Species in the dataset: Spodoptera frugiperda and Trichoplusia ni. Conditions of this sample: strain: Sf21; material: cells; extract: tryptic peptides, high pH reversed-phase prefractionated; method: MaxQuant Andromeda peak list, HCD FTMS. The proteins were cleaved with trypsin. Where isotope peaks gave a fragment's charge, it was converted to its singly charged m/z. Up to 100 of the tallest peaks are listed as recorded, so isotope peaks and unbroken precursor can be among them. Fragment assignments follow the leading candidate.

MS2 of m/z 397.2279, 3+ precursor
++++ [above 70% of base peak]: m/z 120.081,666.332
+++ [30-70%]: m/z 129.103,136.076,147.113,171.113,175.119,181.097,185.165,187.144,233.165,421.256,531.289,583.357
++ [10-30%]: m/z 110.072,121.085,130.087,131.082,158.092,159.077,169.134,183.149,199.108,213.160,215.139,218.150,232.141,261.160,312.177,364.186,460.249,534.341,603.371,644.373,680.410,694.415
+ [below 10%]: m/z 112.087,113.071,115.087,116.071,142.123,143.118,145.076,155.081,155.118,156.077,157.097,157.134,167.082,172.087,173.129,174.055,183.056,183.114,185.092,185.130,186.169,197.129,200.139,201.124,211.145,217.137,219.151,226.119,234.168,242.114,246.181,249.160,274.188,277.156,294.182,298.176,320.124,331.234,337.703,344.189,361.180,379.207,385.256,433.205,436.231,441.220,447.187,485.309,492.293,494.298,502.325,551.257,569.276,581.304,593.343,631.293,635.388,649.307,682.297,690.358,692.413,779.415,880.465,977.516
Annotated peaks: y1 +R (175.119) | y2 +H (312.177) | y3 +E (441.220) | y4 +Q (569.276) | y5 +P (666.332) | y6 +I (779.415) | y7 +T (880.465) | y8 +P (977.516) | b2 +VL (213.160) | y1-NH3 (158.092) | y5-NH3 (649.307) | a2 (185.165) | imm(H) (110.072) | imm(R-NH3) (112.087) | a2 M+1 (186.169)
Top candidate: VLPTIPQEHR
Match confidence: very strong
Chemical formula: C53H88N16O15; Precursor error: +0.3 ppm; Bonds covered: 8 of 9; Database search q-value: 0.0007; Residues whose order the peaks leave open: V1-L2